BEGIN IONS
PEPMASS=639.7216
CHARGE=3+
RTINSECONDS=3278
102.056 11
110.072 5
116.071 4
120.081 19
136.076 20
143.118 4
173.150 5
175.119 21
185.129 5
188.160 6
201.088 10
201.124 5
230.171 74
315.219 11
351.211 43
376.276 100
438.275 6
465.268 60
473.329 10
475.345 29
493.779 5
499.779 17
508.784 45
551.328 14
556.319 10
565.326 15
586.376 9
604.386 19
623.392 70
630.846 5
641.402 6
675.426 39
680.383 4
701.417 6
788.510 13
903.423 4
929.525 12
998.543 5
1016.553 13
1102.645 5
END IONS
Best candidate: [TMT6plex]-RSLDLDSIIAEVK[TMT6plex]
P(correct): 0.99
PTMs: a TMT 6/10/11-plex tag on the N-terminus and a TMT 6/10/11-plex tag on K13 | Formula: C79[13C]8H151N19[15N]2O26 | Theoretical neutral mass: 1916.1348 Da | Precursor mass error: +4.2 ppm | Share of listed intensity explained: 71% | Precursor neutral mass: 1916.143 Da | Peptide ends: one end was not made by the enzyme | Stretches of unproven order: R1-D4, L5-D6
Peak annotations:
376.276: y1
475.345: y2
604.386: y3
675.426: y4
788.510: y5
701.417: b4
351.211: b4++
929.525: b6
465.268: b6++
1016.553: b7
508.784: b7++
565.326: b8++
586.376: y3-H2O
998.543: b7-H2O
499.779: b7-H2O++
556.319: b8-H2O++
185.129: internal IA
201.088: internal AE
201.124: internal SL
102.056: imm. E
230.171: whole tag

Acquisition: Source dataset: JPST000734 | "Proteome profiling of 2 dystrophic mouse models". The sample analysed here came from Mus musculus. Recorded for this sample: strain: C57BL/6 background; material: tibialis anterior muscle; health: mixed: healthy and Duchenne muscular dystrophy models; time: 80 weeks of age; multiplexed genotypes: wild type, mdx, mdx52 (3 mice each); fraction: IEF fraction 54. Enzyme used for proteolysis: trypsin. These are HCD spectra acquired on Q Exactive.